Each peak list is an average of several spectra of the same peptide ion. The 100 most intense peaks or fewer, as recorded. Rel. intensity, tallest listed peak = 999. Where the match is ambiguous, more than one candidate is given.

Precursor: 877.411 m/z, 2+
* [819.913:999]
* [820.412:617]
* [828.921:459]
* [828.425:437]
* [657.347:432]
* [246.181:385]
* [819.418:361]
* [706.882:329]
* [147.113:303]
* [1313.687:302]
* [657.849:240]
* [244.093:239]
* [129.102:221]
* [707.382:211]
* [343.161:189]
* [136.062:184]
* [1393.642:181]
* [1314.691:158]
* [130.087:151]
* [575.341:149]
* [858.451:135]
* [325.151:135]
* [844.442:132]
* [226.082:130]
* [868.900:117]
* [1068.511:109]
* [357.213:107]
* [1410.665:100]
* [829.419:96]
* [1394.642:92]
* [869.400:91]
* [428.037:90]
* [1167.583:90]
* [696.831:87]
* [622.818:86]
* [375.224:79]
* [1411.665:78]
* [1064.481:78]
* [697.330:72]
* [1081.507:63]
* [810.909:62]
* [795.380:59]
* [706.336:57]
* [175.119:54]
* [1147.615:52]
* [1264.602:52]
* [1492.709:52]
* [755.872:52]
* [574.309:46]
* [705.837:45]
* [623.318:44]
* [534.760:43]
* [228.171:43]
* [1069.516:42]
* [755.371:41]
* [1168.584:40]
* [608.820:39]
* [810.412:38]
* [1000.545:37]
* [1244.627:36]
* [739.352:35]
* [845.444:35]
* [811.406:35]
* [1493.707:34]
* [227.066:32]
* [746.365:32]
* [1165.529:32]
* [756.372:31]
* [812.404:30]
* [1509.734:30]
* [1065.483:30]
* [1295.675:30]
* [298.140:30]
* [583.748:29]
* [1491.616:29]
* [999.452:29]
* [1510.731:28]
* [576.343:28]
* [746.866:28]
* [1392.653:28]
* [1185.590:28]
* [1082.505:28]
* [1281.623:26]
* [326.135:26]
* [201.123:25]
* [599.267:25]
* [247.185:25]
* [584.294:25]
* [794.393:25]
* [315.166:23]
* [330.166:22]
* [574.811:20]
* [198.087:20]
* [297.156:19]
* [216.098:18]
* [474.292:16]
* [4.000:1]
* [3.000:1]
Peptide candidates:
1. QDVPS(ph)FRPGDTVEVK	99%
PTMs: phosphorylation on S5; Chemical formula: C73H117N20O28P; Calculated mass: 1752.8084 Da; Cleavages seen: 10 of 14
Fragment matches: 129.102 y1-H2O, 130.087 y1-NH3, 147.113 y1, 201.123 internal TV, 216.098 a2, 226.082 b2-H2O, 227.066 b2-NH3, 228.171 y2-H2O, 244.093 b2, 246.181 y2, 247.185 y2 iso1, 315.166 a3, 325.151 b3-H2O, 326.135 b3-NH3, 330.166 internal TVE, 343.161 b3, 357.213 y3-H2O, 375.224 y3, 474.292 y4, 574.309 y10++, 574.811 y10++ iso1, 575.341 y5, 576.343 y5 iso1, 599.267 internal PGDTVE, 608.820 y11-H3PO4++, 657.347 y12-H3PO4++, 657.849 y12-H3PO4++ iso1, 705.837 b13-H3PO4++, 706.336 y12++, 706.882 y13-H3PO4++, 707.382 y13-H3PO4++ iso1, 755.371 b14-H3PO4++, 755.872 y13++, 756.372 y13++ iso1, 828.425 parent-H3PO4++, 828.921 parent-H3PO4++ iso1, 829.419 parent-H3PO4++ iso2, 844.442 y8, 845.444 y8 iso1, 868.900 parent-NH3++, 869.400 parent-NH3++ iso1, 1000.545 y9, 1081.507 b10-H3PO4, 1082.505 b10-H3PO4 iso1, 1147.615 y10, 1281.623 b12-H3PO4, 1313.687 y12-H3PO4, 1314.691 y12-H3PO4 iso1, 1393.642 y12-H2O, 1394.642 y12-H2O iso1, 1410.665 b13-H3PO4, 1411.665 b13-H3PO4 iso1, 1491.616 b13-NH3, 1492.709 y13-H2O, 1493.707 y13-H2O iso1, 1509.734 b14-H3PO4, 1510.731 b14-H3PO4 iso1

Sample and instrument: Biological source: Escherichia coli. Peptide fragmentation: HCD.